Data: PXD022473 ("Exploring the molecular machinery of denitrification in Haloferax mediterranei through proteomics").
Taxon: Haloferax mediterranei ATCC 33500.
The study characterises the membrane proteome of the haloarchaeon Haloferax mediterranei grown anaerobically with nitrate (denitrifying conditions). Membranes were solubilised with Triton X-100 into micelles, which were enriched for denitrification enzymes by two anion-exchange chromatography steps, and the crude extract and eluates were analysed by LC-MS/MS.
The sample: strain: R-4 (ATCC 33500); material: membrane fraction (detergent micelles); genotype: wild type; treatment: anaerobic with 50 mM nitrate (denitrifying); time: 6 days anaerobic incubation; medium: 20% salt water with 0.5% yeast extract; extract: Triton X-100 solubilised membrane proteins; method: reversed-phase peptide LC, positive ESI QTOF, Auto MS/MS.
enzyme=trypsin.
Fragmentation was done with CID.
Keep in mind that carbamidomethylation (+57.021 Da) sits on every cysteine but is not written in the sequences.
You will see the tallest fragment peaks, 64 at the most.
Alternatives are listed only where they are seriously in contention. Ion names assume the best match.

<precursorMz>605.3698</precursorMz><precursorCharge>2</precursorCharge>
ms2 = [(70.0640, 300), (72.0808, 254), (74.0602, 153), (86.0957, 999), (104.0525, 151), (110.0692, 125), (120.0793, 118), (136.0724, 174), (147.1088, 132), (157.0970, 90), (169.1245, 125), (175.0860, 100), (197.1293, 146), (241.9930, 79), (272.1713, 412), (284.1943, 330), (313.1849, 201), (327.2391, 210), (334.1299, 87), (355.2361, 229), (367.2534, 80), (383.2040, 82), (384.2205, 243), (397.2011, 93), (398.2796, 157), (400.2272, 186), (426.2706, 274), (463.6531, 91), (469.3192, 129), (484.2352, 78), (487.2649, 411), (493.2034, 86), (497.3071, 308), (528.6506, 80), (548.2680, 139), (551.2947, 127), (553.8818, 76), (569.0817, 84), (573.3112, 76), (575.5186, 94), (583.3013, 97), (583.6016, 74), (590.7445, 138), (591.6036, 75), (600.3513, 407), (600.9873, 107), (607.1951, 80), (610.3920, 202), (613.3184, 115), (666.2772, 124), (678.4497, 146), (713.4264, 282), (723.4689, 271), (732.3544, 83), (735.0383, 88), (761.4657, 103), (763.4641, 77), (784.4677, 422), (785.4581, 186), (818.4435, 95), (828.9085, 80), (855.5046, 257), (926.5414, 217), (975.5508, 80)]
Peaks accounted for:
* 272.1713 = y2 +PR
* 400.2272 = y3 +Q
* 487.2649 = y4 +S
* 600.3513 = y5 +L
* 713.4264 = y6 +L
* 784.4677 = y7 +A
* 855.5046 = y8 +A
* 926.5414 = y9 +A
* 284.1943 = b3 +LGL
* 355.2361 = b4 +A
* 426.2706 = b5 +A
* 497.3071 = b6 +A
* 610.3920 = b7 +L
* 723.4689 = b8 +L
* 383.2040 = y3-NH3
* 384.2205 = y7-NH3++
* 327.2391 = a4
* 313.1849 = GLAA internal
* 70.0640 = imm. P
* 86.0957 = imm. L/I
Likeliest peptide: LGLAAALLSQPR
Probability correct: 0.99
Mods: none
Mass error: +0.8 ppm
Intensity explained: 56%
Bonds covered: 8 of 11
From protein: ABC transporter ATP-binding protein (nosF-1, I3R9L3)
Species: Haloferax mediterranei
Neutral mass: 1208.725 Da
Residues the ladder does not order: L1-L3, P11-R12